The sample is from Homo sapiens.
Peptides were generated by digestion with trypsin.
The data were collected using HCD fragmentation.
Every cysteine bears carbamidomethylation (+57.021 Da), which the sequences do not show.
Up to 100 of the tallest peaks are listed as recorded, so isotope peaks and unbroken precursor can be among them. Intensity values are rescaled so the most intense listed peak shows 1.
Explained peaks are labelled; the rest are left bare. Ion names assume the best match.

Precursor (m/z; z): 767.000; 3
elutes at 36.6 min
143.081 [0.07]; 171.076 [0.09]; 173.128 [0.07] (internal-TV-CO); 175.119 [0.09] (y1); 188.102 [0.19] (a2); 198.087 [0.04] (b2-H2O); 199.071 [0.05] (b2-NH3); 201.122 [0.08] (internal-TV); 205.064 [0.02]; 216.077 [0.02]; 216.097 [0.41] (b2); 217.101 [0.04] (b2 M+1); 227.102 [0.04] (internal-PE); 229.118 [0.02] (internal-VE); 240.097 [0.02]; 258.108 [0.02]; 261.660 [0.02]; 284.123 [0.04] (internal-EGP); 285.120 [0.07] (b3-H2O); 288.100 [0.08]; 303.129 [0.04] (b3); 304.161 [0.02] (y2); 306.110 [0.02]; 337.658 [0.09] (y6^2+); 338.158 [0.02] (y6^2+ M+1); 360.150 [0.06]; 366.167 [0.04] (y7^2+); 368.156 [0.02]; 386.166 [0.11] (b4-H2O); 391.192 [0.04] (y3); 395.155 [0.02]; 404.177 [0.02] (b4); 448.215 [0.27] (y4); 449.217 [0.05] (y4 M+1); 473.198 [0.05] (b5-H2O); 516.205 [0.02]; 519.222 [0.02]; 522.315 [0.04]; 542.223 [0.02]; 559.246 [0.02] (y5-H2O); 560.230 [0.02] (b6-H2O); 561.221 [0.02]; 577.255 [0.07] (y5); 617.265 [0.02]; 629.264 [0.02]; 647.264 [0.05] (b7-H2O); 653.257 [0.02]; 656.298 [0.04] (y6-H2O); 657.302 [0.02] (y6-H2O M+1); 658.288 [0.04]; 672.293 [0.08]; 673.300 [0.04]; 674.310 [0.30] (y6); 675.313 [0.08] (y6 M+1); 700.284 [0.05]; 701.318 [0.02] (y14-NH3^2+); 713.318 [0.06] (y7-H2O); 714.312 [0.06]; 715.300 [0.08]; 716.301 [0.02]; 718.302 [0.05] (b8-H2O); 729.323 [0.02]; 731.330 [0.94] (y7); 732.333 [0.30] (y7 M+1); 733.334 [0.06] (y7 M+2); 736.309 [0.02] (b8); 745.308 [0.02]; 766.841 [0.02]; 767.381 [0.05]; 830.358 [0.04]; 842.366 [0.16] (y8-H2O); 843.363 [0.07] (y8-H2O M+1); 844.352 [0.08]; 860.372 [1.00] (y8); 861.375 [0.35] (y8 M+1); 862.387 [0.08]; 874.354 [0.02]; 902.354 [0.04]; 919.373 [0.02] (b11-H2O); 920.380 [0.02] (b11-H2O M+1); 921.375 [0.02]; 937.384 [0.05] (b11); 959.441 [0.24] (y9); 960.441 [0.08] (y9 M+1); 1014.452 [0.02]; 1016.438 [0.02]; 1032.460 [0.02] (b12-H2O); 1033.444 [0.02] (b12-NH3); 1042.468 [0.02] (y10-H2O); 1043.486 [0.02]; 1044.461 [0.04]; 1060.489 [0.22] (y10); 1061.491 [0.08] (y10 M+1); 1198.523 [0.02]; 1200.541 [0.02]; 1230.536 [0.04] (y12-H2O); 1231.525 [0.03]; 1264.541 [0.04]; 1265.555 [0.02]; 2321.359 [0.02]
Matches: {"NTSTSSSASGGLGMTVEGPEGSER isolated at M+1": "90%"}
PTMs: none
Elemental formula: C89H148N28O41S
Bonds covered: 15 of 23
Species: Homo sapiens
Order taken from the database: N1-T2, S5-A8, S9-G11, L12-M14